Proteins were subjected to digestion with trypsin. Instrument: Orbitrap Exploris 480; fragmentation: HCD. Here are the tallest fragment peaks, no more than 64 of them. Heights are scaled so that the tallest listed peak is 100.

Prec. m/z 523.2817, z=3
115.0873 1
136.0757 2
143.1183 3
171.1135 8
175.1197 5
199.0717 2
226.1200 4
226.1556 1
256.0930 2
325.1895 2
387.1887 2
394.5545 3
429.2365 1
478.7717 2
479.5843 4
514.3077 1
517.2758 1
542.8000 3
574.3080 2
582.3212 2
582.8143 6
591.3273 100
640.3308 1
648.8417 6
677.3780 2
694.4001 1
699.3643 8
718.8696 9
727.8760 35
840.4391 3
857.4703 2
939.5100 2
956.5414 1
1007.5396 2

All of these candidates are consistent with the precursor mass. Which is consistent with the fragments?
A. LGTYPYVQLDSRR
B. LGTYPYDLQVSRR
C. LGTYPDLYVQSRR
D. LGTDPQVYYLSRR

It's D: LGTDPQVYYLSRR.

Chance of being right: 0.99
Identified fragments: 136.0757 -> immonium Y, 143.1183 -> a2, 171.1135 -> b2, 175.1197 -> y1, 226.1200 -> int PQ, 325.1895 -> int PQV, 387.1887 -> b4, 429.2365 -> y6++, 478.7717 -> y7++, 514.3077 -> y4-NH3, 517.2758 -> parent-H2O+++, 542.8000 -> y8++, 582.3212 -> y9-H2O++, 582.8143 -> y9-NH3++, 591.3273 -> y9++, 640.3308 -> y10-NH3++, 648.8417 -> y10++, 677.3780 -> y5-NH3, 694.4001 -> y5, 699.3643 -> y11++, 718.8696 -> y12-H2O++, 727.8760 -> y12++, 840.4391 -> y6-NH3, 857.4703 -> y6, 939.5100 -> y7-NH3, 956.5414 -> y7